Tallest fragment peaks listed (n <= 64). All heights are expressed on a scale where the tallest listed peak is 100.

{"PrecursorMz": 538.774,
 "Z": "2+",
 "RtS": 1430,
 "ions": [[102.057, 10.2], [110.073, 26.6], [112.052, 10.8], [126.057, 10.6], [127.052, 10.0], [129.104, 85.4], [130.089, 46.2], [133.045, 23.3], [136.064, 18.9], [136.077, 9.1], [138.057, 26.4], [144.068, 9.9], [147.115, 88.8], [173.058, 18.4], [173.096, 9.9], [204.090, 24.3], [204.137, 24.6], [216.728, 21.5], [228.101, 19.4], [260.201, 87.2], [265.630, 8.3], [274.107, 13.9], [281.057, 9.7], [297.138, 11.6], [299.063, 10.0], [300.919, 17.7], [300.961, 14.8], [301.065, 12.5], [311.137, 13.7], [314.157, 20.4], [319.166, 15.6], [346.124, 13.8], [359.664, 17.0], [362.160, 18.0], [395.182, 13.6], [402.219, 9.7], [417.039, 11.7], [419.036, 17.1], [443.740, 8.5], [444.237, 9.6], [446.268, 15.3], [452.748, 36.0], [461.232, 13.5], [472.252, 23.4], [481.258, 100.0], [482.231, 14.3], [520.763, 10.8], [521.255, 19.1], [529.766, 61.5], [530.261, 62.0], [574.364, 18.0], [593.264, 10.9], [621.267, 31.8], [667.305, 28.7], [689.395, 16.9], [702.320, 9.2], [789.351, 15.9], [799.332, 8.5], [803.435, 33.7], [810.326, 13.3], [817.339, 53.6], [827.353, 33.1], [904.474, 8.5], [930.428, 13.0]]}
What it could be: {"DGTNDKGELK": 0.70, "DGTNDKGEIK": 0.30}
These differ only by I and L, which have the same mass.
Precursor neutral mass: 1075.533 Da
Peak assignments for the leading candidate: {"102.06": "Imm-E", "129.10": "y1-18", "130.09": "y1-17", "147.12": "y1", "173.06": "b2", "260.20": "y2", "274.11": "b3", "402.22": "y7^2", "443.74": "y8-18^2", "444.24": "y8-17^2", "446.27": "y4", "452.75": "y8^2", "472.25": "y9-18^2", "481.26": "y9^2", "529.77": "p-18^2", "530.26": "p-17^2", "574.36": "y5", "689.40": "y6", "789.35": "a8", "799.33": "b8-18", "803.44": "y7", "817.34": "b8", "930.43": "b9"}

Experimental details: Sample conditions: material: bacterial cells; medium: meat simulation medium; time: exponential growth phase. Digestion: trypsin. The instrument in this experiment was Q Exactive HF-X; ions were fragmented by HCD.